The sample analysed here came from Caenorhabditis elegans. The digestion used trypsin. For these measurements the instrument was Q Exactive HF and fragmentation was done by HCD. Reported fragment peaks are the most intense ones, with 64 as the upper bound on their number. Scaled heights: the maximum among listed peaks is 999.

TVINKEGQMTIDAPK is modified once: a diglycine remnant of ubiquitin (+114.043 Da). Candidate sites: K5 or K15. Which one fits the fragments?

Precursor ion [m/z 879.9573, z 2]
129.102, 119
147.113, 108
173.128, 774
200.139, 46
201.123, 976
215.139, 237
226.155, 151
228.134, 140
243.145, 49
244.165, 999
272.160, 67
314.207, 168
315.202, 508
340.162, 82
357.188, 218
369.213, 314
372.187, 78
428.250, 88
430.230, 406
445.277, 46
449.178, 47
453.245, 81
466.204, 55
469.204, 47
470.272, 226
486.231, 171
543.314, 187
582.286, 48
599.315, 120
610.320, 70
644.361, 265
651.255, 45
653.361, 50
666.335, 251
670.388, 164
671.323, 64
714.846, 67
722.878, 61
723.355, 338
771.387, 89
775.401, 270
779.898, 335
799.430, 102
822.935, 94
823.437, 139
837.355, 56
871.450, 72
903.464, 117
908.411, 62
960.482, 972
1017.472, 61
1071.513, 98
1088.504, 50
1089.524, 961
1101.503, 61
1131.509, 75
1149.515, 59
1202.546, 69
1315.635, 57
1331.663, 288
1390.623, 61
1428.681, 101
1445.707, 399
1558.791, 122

y2 at 244.165, y9 at 960.482 and y10 at 1089.524 will fit K5 but will not fit K15. TVINK(+114.04)EGQMTIDAPK, modified at K5.

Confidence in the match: 0.99
Ion assignments: y1-18 (129.102), y1 (147.113), a2 (173.128), internal IN-28 (200.139), b2 (201.123), internal TI (215.139), y2-18 (226.155), internal IN (228.134), y2 (244.165), b3 (314.207), y3 (315.202), internal NK(+114.04) (357.188), internal K(+114.04)E (372.187), b4 (428.250), y4 (430.230), internal INK(+114.04) (470.272), internal NK(+114.04)E (486.231), y5 (543.314), internal INK(+114.04)E (599.315), y6 (644.361), b5-17 (653.361), y11(2+) (666.335), b5 (670.388), y12-17(2+) (714.846), y12(2+) (723.355), y13-17(2+) (771.387), y7 (775.401), y13(2+) (779.898), b6 (799.430), precursor-17(2+) (871.450), y8 (903.464), y9 (960.482), y10-18 (1071.513), y10 (1089.524), y11 (1331.663), y12-17 (1428.681), y12 (1445.707), y13 (1558.791)